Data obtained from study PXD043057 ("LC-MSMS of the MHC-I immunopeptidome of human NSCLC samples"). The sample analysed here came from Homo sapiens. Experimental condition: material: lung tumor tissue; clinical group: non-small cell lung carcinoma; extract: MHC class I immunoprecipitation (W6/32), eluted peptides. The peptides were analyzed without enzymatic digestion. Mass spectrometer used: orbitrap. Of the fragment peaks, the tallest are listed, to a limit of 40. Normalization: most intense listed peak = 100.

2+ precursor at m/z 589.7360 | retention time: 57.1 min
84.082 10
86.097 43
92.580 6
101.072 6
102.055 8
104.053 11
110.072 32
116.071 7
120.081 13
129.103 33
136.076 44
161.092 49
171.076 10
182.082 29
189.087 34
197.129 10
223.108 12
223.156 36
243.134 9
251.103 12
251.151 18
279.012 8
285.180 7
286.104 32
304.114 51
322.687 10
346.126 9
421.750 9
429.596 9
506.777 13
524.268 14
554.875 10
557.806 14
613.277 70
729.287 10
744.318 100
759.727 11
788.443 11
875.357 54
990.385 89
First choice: TSDMMGRMSY (confidence 99%)
Formula: C46H75N13O17S3
Calculated mass: 1177.4566 Da
Error: +0.7 ppm
Intensity explained: 61%
Source protein: AT-rich interactive domain-containing protein 1A (ARID1A, O14497)
Location: 1217-1226
Species: Homo sapiens
Observed mass: 1177.457 Da
Fragment ions:
84.082 10 ?
86.097 43 ?
92.580 6 ?
101.072 6 ?
102.055 8 ?
104.053 11 M immonium
110.072 32 ?
116.071 7 ?
120.081 13 ?
129.103 33 ?
136.076 44 Y immonium
161.092 49 a2
171.076 10 b2-H2O
182.082 29 y1
189.087 34 b2
197.129 10 ?
223.108 12 ?
223.156 36 ?
243.134 9 ?
251.103 12 y2-H2O
251.151 18 ?
279.012 8 ?
285.180 7 ?
286.104 32 b3-H2O
304.114 51 b3
322.687 10 ?
346.126 9 ?
421.750 9 ?
429.596 9 ?
506.777 13 ?
524.268 14 ?
554.875 10 ?
557.806 14 ?
613.277 70 y5
729.287 10 ?
744.318 100 y6
759.727 11 ?
788.443 11 ?
875.357 54 y7
990.385 89 y8